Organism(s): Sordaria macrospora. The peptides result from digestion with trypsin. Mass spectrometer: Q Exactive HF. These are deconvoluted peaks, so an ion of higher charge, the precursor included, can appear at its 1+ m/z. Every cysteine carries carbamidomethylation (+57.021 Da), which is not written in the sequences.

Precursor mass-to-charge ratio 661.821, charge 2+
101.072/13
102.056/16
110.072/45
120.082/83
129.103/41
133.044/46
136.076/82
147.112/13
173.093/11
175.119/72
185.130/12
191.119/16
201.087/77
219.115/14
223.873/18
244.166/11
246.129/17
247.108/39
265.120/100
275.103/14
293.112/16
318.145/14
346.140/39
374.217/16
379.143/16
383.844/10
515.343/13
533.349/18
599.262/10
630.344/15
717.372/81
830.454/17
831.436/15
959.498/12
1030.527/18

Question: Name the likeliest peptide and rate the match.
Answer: EYAELSQQAQR
P(correct): 0.99
Other contenders: none

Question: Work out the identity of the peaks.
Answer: {"Imm-Q": 101.072, "a1": 102.056, "Imm-Y": 136.076, "int AE-CO": 173.093, "y1": 175.119, "int AE": 201.087, "a2": 265.120, "b2-H2O": 275.103, "b2": 293.112, "b3-H2O": 346.140, "y3": 374.217, "y5": 630.344, "y6": 717.372, "y7": 830.454, "y8": 959.498, "y9": 1030.527}

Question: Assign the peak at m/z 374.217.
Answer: The peak at m/z 374.217 is the ion y3, which here means the last 3 residues (AQR), charge 1+.

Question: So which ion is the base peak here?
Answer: The ion a2 gives the peak at m/z 265.120; it corresponds to the first 2 residues (EY), charge 1+, minus CO.